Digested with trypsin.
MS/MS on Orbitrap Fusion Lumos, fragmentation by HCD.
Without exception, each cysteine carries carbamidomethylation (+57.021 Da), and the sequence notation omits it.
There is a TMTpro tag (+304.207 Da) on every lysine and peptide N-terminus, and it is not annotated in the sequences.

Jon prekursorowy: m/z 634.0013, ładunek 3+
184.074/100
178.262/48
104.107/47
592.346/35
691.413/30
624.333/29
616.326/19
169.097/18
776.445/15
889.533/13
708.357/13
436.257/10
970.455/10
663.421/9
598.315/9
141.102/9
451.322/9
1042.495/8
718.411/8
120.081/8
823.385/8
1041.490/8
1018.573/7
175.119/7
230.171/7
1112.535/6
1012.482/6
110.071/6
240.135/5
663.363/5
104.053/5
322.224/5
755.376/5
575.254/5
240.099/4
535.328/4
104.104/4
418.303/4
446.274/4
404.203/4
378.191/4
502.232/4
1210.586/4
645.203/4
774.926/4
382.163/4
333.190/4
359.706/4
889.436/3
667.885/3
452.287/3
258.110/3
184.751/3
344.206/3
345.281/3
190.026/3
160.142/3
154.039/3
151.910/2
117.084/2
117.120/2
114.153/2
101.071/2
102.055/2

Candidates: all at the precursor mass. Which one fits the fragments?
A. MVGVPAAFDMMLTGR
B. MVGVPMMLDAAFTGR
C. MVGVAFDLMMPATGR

Best fit: A

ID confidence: 99%
Marked peaks:
y1 +R	175.119
y3 +TG	333.190
y4 +L	446.274
y6 +MM	708.357
y7 +D	823.385
y8 +F	970.455
y9 +A	1041.490
y10 +A	1112.535
b1 +M	436.257
b2 +V	535.328
b3 +G	592.346
b4 +V	691.413
a4	663.421
internal PAA	240.135
internal PAAFD	502.232
imm M	104.053
imm F	120.081
y9 isotope	1042.495
Likely interfering peptide: FGDMQEIIQNFVR [z=3] - b3 624.333, y5 663.363, b4 755.376, y6 776.445, y7 889.533, b6 1012.482, y8 1018.573